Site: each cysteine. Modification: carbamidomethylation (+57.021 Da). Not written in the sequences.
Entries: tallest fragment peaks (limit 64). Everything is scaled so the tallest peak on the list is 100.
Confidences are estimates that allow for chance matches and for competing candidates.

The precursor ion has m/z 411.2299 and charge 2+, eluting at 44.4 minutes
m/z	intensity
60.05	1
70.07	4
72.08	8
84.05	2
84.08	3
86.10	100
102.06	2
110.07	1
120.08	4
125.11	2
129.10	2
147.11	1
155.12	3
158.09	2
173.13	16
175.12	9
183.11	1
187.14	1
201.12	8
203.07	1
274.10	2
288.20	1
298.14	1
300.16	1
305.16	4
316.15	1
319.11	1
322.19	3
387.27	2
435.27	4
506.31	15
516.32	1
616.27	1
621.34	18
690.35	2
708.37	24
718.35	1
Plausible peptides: {"LSDALFR": 0.99}
Mods: none
Chemical formula: C37H60N10O11
Monoisotopic mass: 820.4443 Da
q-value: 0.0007
Precursor neutral mass: 820.445 Da
Assigned peaks:
60.05 immonium S
86.10 immonium L/I
120.08 immonium F
158.09 y1-NH3
173.13 a2
175.12 y1
183.11 b2-H2O
201.12 b2
203.07 SD internal
274.10 SDA internal
298.14 b3-H2O
300.16 DAL internal
305.16 y2-NH3
316.15 b3
322.19 y2
435.27 y3
506.31 y4
621.34 y5
690.35 y6-H2O
708.37 y6

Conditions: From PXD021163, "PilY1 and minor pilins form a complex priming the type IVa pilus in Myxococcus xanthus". Species of origin: Myxococcus xanthus DK 1622. The sample: strain: DK1622 derivative. The peptides result from digestion with trypsin. Measurements were performed with Q Exactive as the instrument.